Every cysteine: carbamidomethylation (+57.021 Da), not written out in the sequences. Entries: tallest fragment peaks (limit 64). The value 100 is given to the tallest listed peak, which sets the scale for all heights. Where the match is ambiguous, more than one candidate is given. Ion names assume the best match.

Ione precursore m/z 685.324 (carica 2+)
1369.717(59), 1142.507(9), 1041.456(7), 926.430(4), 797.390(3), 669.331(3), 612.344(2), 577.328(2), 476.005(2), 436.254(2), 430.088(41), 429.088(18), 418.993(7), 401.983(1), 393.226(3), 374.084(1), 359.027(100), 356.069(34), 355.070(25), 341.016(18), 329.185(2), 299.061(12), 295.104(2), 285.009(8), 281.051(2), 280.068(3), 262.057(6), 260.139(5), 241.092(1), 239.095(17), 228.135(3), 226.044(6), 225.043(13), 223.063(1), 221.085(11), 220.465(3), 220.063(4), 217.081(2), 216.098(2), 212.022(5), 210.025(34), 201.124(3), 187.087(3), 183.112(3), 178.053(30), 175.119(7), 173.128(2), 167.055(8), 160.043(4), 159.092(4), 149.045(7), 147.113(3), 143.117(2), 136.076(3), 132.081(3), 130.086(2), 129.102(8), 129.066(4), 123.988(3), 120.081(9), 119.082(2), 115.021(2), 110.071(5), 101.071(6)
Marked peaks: 101.071 is a2, 120.081 is F immonium, 129.066 is b2, 175.119 is y1, 228.135 is b3, 329.185 is b4, 393.226 is y3, 669.331 is y5, 797.390 is y6, 926.430 is y7, 1041.456 is y8, 1142.507 is y9
Top candidate: GAVTDEQFEAFR
Conf.: fairly high, 90%
Formula: C60H88N16O21
Share of listed intensity explained: 10%
Bonds covered: 8 of 11
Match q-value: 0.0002
Observed mass: 1368.633 Da
Order taken from the database: G1-A2, F8-E9, A10-F11

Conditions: The peptides result from digestion with trypsin. For these measurements the instrument was Orbitrap Fusion. The peak lists were processed by MaxQuant, which moves fragments of known charge to their 1+ m/z.